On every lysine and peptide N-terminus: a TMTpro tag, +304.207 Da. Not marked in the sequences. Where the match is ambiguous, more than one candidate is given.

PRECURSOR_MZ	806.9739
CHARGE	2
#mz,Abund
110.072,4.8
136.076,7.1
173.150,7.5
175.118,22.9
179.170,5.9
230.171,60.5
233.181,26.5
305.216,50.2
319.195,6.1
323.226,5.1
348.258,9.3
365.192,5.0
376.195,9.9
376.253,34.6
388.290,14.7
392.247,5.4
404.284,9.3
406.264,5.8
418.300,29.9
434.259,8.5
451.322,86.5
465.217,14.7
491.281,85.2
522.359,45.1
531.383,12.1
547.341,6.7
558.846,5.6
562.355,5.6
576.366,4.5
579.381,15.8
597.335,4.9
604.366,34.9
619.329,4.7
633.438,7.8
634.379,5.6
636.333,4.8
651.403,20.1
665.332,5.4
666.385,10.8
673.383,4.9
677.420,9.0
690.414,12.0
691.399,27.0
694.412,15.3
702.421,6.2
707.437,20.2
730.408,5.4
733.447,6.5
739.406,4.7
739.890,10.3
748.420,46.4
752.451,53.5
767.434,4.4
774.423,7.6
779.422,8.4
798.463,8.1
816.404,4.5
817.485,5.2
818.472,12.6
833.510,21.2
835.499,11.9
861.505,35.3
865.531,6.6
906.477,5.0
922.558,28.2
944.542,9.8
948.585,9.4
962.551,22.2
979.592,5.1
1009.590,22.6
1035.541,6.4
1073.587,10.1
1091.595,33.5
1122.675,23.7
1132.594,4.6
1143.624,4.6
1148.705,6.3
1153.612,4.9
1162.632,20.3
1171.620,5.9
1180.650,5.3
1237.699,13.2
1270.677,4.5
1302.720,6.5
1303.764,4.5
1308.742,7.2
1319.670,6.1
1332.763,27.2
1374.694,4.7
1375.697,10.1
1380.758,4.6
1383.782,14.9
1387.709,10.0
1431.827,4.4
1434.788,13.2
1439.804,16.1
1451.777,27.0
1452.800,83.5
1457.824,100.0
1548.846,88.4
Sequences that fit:
1) ADLSGITEAK, very high
Modified residues: only the fixed ones; Monoisotopic mass: 1611.9329 Da; Precursor error: +0.2 ppm; Cleavages seen: 9 of 9; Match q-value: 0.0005; Measured neutral mass: 1611.933 Da; Cleavage: one end was not made by the enzyme
Peaks accounted for: {"tag ion": 305.216, "a(1)": 348.258, "b(1)": 376.253, "y(1)": 451.322, "b(2)": 491.281, "y(2)": 522.359, "a(3)": 576.366, "b(3)": 604.366, "y(3)-17": 634.379, "y(3)": 651.403, "b(4)-18": 673.383, "b(4)": 691.399, "b(5)-18": 730.408, "b(5)": 748.420, "y(4)": 752.451, "parent-17^2": 798.463, "a(6)": 833.510, "b(6)": 861.505, "y(5)": 865.531, "y(6)": 922.558, "b(7)-18": 944.542, "b(7)": 962.551, "y(7)": 1009.590, "b(8)-18": 1073.587, "b(8)": 1091.595, "y(8)": 1122.675, "b(9)": 1162.632, "y(9)": 1237.699}

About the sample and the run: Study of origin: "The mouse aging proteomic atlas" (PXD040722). Species of origin: Mus musculus. The sample: strain: C57BL/6J; genotype: wild type; mixed in run: ages 6, 15, 24 and 30 months. Digest: trypsin. Acquisition instrument: Orbitrap Fusion Lumos.